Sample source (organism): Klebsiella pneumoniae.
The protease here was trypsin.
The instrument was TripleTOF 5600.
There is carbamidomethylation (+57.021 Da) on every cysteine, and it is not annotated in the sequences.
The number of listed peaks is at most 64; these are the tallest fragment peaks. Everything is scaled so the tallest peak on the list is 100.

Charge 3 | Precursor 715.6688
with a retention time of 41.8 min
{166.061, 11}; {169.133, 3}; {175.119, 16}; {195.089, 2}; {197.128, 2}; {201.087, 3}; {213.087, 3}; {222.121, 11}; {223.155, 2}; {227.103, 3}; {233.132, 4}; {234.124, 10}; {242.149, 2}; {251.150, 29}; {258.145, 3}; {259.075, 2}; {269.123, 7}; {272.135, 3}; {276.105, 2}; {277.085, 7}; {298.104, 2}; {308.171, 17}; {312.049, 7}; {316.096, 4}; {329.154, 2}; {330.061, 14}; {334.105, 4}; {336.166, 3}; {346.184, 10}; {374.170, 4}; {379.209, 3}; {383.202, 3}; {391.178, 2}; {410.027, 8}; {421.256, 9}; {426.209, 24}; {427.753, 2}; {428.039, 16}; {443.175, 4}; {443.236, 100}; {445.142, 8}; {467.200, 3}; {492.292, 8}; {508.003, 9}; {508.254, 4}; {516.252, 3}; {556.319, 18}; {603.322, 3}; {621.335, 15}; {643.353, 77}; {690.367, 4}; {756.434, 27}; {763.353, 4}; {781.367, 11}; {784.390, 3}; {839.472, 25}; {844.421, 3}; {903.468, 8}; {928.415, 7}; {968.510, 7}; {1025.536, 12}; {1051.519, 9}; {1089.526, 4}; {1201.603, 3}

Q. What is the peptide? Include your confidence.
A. IHGLAECM[Oxidation]QGEM[Oxidation]ISLPGNR, almost certain, 99%

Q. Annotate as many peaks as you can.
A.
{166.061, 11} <?>; {169.133, 3} <?>; {175.119, 16} <y1>; {195.089, 2} <HG internal>; {197.128, 2} <?>; {201.087, 3} <AE internal>; {213.087, 3} <?>; {222.121, 11} <y4++>; {223.155, 2} <a2>; {227.103, 3} <?>; {233.132, 4} <?>; {234.124, 10} <?>; {242.149, 2} <GLA internal>; {251.150, 29} <b2>; {258.145, 3} <?>; {259.075, 2} <EM[Oxidation]-H2O internal>; {269.123, 7} <PGN internal>; {272.135, 3} <y2-NH3>; {276.105, 2} <?>; {277.085, 7} <EM[Oxidation] internal>; {298.104, 2} <?>; {308.171, 17} <b3>; {312.049, 7} <?>; {316.096, 4} <GEM[Oxidation]-H2O internal>; {329.154, 2} <y3-NH3>; {330.061, 14} <?>; {334.105, 4} <GEM[Oxidation] internal>; {336.166, 3} <?>; {346.184, 10} <y3>; {374.170, 4} <?>; {379.209, 3} <HGLA internal>; {383.202, 3} <?>; {391.178, 2} <?>; {410.027, 8} <?>; {421.256, 9} <b4>; {426.209, 24} <y4-NH3>; {427.753, 2} <?>; {428.039, 16} <?>; {443.175, 4} <?>; {443.236, 100} <y4>; {445.142, 8} <?>; {467.200, 3} <?>; {492.292, 8} <b5>; {508.003, 9} <?>; {508.254, 4} <?>; {516.252, 3} <?>; {556.319, 18} <y5>; {603.322, 3} <b6-H2O>; {621.335, 15} <b6>; {643.353, 77} <y6>; {690.367, 4} <?>; {756.434, 27} <y7>; {763.353, 4} <b7-H2O>; {781.367, 11} <b7>; {784.390, 3} <?>; {839.472, 25} <y8-CH4SO>; {844.421, 3} <?>; {903.468, 8} <y8>; {928.415, 7} <?>; {968.510, 7} <y9-CH4SO>; {1025.536, 12} <y10-CH4SO>; {1051.519, 9} <?>; {1089.526, 4} <y10>; {1201.603, 3} <?>